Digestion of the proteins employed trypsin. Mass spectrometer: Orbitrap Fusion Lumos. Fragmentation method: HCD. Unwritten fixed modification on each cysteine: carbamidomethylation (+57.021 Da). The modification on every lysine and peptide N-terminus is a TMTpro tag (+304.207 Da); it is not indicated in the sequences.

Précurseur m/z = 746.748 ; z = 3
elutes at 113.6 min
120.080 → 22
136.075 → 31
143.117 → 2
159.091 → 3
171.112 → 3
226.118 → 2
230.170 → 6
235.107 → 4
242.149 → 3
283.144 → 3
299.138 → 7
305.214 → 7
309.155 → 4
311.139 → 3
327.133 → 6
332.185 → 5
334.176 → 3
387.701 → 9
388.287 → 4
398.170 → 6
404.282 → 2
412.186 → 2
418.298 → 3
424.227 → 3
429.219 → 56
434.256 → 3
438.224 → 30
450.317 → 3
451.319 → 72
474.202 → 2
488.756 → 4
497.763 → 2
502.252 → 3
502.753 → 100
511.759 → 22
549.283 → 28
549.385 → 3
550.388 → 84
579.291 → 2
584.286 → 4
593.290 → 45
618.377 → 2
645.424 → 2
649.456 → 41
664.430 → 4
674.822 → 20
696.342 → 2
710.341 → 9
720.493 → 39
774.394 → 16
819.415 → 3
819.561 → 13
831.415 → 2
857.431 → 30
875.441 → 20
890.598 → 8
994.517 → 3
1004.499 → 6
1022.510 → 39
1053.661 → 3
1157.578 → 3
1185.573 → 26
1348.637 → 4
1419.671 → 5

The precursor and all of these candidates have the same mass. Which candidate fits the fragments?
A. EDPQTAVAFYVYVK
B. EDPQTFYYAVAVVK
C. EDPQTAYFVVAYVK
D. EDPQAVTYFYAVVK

Best fit: B

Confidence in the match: very strong
Fragment ions: 120.08 -> imm. F; 136.08 -> imm. Y; 143.12 -> int(AV-CO); 171.11 -> int(AV); 226.12 -> int(PQ); 235.11 -> int(YA); 242.15 -> int(AVA); 283.14 -> int(FY-CO); 299.14 -> int(YY-CO); 305.21 -> cleaved tag; 311.14 -> int(FY); 327.13 -> int(YY); 334.18 -> int(YAV); 398.17 -> int(YYA); 412.19 -> int(TFY); 434.26 -> b(1); 451.32 -> y(1); 474.20 -> int(FYY); 549.28 -> b(2); 550.39 -> y(2); 649.46 -> y(3); 720.49 -> y(4); 774.39 -> b(4); 819.56 -> y(5); 857.43 -> b(5)-H2O; 875.44 -> b(5); 890.60 -> y(6); 994.52 -> a(6); 1004.50 -> b(6)-H2O; 1022.51 -> b(6); 1053.66 -> y(7); 1157.58 -> a(7); 1185.57 -> b(7); 1348.64 -> b(8); 1419.67 -> b(9)